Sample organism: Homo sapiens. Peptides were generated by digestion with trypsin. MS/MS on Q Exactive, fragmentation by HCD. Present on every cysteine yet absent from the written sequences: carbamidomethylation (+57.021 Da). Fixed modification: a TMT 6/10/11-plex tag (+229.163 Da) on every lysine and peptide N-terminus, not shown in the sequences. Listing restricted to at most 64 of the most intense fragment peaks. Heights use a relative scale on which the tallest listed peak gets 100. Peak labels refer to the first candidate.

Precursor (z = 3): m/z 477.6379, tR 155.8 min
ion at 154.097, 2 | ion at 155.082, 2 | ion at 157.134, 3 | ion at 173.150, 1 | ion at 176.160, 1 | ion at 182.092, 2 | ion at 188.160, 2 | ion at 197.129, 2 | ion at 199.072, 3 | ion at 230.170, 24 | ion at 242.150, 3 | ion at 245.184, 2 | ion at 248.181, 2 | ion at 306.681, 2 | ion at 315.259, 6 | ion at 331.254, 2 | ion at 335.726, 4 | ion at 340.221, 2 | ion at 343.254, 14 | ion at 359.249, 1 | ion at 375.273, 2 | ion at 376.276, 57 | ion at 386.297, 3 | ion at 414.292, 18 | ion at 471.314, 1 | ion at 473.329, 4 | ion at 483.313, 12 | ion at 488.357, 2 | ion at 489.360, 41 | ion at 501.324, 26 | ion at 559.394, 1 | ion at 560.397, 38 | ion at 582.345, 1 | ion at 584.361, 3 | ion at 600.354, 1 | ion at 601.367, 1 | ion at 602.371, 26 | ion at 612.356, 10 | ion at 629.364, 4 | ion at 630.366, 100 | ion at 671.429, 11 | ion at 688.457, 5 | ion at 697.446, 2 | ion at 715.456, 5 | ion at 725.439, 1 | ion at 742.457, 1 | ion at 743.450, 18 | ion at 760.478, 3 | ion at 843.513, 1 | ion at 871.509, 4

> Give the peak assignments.
376.276 (y1), 489.360 (y2), 245.184 (y2++), 560.397 (y3), 688.457 (y4), 343.254 (b1), 414.292 (b2), 501.324 (b3), 630.366 (b4), 743.450 (b5), 871.509 (b6), 359.249 (y1-NH3), 671.429 (y4-NH3), 483.313 (b3-H2O), 612.356 (b4-H2O), 725.439 (b5-H2O), 315.259 (a1), 386.297 (a2), 473.329 (a3), 602.371 (a4), 715.456 (a5), 843.513 (a6), 242.150 (int LQ), 230.170 (cleaved tag)

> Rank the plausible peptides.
{"LASELQALK": 0.99}

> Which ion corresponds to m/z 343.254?
That peak, m/z 343.254, is b1: the first residue (L), charge 1+.

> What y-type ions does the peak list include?
y1, y2, y3 and y4.

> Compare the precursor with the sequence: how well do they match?
A theoretical m/z of 477.6376 puts the error at +0.6 ppm.